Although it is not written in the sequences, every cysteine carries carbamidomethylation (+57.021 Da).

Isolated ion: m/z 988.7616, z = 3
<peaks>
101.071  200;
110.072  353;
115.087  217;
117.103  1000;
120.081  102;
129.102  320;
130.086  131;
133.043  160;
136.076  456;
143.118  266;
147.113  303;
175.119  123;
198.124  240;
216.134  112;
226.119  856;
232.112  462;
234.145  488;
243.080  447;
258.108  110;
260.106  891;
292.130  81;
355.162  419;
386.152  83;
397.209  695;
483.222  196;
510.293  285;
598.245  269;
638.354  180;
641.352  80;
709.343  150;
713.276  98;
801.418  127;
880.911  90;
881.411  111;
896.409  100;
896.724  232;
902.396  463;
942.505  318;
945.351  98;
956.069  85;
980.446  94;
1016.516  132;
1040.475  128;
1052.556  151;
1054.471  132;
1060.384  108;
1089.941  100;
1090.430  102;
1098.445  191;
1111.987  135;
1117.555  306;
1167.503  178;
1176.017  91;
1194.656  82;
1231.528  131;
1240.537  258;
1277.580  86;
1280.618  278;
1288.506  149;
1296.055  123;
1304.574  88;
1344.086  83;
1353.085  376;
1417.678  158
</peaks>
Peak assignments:
b2: 260.106
internal-PQ: 226.119
y3: 397.209
y2: 234.145
y22^3: 902.396
a2: 232.112
immonium Y: 136.076
internal-PQE: 355.162
y22^2: 1353.085
immonium H: 110.072
y1-H2O: 129.102
y9: 1117.555
y1: 147.113
y4: 510.293
y10: 1280.618
internal-PQEQD: 598.245
y20^2: 1240.537
internal-PQ-CO: 198.124
immonium Q: 101.071
internal-PQEQ: 483.222
y5: 638.354
y19-NH3^2: 1167.503
immonium C(cam): 133.043
y11: 1417.678
y11^2: 709.343
y18^2: 1111.987
y8: 1016.516
y17^2: 1054.471
y20-H2O^2: 1231.528
y1-NH3: 130.086
y6: 801.418
y21-NH3^2: 1296.055
y2-H2O: 216.134
y14^2 M+1: 881.411
internal-QE: 258.108
y16-NH3^2: 980.446
y19^2: 1176.017
y14^2: 880.911
y21^2: 1304.574
y22-H2O^2: 1344.086
internal-CPQ: 386.152
internal-YQ: 292.130
Rank 1: VCPQEQDMTDDLDHYTNTYQIYSK [confident, 99%]
Elemental formula: C126H186N32O47S2; Matched intensity: 72%; Backbone bonds with an ion: 17 of 23; Protein's organism: Homo sapiens; Stretches of unproven order: V1-C2, M8-D10, D11-D13, N17-T18

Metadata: Taxon: Homo sapiens. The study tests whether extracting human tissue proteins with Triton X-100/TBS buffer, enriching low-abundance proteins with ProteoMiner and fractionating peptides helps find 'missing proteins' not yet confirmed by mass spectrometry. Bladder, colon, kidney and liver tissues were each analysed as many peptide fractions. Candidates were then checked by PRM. Sample details: material: liver tissue; method: LC-MS/MS, Q Exactive HF. Fragmented by HCD.